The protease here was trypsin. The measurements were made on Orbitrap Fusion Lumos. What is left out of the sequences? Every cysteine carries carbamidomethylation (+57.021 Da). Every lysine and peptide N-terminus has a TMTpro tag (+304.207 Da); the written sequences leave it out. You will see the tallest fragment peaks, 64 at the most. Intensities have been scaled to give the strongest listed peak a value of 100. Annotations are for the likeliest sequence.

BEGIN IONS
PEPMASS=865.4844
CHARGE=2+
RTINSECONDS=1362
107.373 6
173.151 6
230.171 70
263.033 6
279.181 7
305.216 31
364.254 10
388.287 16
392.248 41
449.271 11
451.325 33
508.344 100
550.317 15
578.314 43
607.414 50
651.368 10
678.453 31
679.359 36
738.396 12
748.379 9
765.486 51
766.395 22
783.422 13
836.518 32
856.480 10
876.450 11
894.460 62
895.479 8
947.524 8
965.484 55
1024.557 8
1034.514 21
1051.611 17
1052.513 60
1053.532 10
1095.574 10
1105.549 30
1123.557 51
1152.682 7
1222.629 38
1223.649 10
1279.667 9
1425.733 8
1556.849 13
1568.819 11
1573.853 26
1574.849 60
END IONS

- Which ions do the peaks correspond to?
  {"y2": 508.344, "b6": 894.460, "b8": 1052.513, "b7": 965.484, "b9": 1123.557, "y5": 765.486, "y3": 607.414, "b3": 578.314, "b1": 392.248, "b10": 1222.629, "b4": 679.359, "y1": 451.325, "y6": 836.518, "cleaved tag": 305.216, "y4": 678.453, "b9-H2O": 1105.549, "b5": 766.395, "b8-H2O": 1034.514, "y8": 1051.611, "a3": 550.317, "a5": 738.396, "b6-H2O": 876.450, "b2": 449.271, "a4": 651.368, "p-H2O(2+)": 856.480, "a1": 364.254, "b5-H2O": 748.379, "b11": 1279.667, "y9": 1152.682}

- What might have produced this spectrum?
  SGETSQASAVGK (high)

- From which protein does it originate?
  Ankyrin-2 (Ank2, Q8C8R3), residues 1628 to 1639.